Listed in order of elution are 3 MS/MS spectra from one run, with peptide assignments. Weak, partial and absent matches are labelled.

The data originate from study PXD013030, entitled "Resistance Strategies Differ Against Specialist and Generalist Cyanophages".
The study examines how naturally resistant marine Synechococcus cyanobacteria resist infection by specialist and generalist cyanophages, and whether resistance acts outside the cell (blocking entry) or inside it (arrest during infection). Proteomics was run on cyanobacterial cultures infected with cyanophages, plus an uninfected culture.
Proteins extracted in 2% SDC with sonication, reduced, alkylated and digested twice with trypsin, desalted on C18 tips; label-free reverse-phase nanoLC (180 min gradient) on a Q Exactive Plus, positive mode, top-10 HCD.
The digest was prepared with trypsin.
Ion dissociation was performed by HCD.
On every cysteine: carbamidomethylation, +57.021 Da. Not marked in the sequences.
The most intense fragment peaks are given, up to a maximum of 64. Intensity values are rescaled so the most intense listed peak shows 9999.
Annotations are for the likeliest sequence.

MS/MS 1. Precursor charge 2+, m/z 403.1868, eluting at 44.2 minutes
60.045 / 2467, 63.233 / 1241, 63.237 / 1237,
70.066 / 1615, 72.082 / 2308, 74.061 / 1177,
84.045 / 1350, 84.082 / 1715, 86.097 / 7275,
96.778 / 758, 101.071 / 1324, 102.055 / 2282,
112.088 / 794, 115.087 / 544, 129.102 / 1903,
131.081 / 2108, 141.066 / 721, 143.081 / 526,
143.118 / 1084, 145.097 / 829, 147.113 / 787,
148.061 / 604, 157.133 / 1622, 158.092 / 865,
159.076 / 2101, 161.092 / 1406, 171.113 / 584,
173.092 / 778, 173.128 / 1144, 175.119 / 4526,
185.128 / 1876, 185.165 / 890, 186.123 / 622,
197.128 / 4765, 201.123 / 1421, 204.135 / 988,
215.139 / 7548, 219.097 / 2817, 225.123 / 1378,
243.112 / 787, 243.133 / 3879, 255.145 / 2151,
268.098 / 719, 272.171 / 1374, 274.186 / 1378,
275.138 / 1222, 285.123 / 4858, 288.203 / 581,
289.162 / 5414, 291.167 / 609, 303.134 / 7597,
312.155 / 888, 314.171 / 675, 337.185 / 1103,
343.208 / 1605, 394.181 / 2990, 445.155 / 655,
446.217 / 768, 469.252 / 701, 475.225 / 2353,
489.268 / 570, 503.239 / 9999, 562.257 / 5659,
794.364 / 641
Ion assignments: none
Suggested sequence: no reliable match

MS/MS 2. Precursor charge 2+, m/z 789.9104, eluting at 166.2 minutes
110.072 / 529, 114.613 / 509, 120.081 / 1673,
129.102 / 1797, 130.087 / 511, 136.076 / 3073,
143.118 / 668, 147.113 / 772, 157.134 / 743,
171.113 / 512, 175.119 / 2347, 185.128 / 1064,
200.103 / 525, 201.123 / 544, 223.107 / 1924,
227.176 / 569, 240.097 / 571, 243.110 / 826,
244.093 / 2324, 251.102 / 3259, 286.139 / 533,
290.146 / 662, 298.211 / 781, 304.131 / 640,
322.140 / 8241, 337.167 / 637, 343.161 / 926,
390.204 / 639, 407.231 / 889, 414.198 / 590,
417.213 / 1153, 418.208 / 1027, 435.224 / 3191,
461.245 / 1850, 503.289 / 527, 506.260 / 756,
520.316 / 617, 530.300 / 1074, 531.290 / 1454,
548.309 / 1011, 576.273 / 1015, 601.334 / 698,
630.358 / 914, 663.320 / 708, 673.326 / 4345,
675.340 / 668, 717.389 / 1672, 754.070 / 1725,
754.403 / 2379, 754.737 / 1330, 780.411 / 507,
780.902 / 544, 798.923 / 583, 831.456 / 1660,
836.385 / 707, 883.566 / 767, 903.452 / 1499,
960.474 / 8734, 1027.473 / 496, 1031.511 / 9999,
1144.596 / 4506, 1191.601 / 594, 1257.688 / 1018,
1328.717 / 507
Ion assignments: none
Suggested sequence: unidentified

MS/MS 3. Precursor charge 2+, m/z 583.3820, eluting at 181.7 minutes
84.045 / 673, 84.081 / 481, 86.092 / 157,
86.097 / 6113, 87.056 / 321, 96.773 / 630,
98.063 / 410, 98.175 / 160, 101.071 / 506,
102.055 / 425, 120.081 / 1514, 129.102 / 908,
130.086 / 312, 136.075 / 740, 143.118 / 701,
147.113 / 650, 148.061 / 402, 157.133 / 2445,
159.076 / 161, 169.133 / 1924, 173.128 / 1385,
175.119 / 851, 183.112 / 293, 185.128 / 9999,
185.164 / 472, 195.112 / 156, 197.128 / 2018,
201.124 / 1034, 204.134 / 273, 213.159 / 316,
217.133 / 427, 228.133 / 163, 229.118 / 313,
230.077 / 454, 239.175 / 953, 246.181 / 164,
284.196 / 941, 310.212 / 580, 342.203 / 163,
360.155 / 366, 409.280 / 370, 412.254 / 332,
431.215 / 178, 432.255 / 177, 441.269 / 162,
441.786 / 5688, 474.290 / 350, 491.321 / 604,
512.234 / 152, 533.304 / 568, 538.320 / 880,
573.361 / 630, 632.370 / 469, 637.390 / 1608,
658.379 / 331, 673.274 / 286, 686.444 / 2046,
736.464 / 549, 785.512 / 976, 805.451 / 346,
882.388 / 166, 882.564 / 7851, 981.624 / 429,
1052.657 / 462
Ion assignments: none
Suggested sequence: no confident match